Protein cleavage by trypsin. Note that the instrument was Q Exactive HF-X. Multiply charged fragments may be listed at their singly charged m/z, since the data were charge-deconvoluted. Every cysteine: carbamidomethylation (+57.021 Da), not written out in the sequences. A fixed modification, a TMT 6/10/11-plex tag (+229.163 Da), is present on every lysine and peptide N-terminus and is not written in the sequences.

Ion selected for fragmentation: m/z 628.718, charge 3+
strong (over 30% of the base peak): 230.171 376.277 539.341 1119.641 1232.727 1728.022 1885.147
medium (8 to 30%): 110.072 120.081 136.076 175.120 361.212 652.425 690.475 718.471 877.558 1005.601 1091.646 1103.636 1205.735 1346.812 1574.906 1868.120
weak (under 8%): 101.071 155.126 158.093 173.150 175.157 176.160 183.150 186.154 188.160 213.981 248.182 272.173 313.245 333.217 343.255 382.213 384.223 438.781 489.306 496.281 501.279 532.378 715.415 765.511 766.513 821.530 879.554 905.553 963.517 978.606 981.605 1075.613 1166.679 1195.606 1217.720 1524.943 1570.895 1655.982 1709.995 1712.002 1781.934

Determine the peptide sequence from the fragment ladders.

For precursor m/z 628.718 and charge 3+: neutral mass 1883.132 Da.

Reading from the C-terminal end, the y series starts at water plus a proton (19.018):
y1 376.277: +357.259 = K(+229.16)
y2 539.341: +163.064 = Y
y3 652.425: +113.084 = L/I
y4 765.511: +113.086 = L/I
y5 879.554: +114.043 = N
y7 1166.679: +287.125 = a gap that could be M + R, or T + W
Difference between MH+ and the last y ion: 717.46 = a gap that could be K(+229.16) + M, after taking off the terminal +229.16

b series from the N-terminal end, starting value H+ (1.007):
b1 361.212: +360.205 = M with the terminal +229.16
b2 718.471: +357.259 = K(+229.16)
b4 1005.601: +287.130 = a gap that could be M + R, or T + W
b5 1119.641: +114.040 = N
b6 1232.727: +113.086 = L/I
Delta mass, final b ion to full peptide (MH+ minus water): 633.40 = a gap of unknown composition

Putting the steps together: MK[287.130]NLLYK. This is not a full sequence. L = Leu or Ile.

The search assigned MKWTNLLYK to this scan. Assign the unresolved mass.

287.130: WT, 287.127 by calculation
Whole peptide: calculated 1883.131 Da, measured 1883.132.

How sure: 0.99
Matched peaks: 376.28 (y1); 539.34 (y2); 652.43 (y3); 765.51 (y4); 879.55 (y5); 1166.68 (y7); 361.21 (b1); 718.47 (b2); 1005.60 (b4); 1119.64 (b5); 1232.73 (b6); 333.22 (a1); 690.48 (a2); 1091.65 (a5); 136.08 (Imm-Y); 230.17 (intact tag)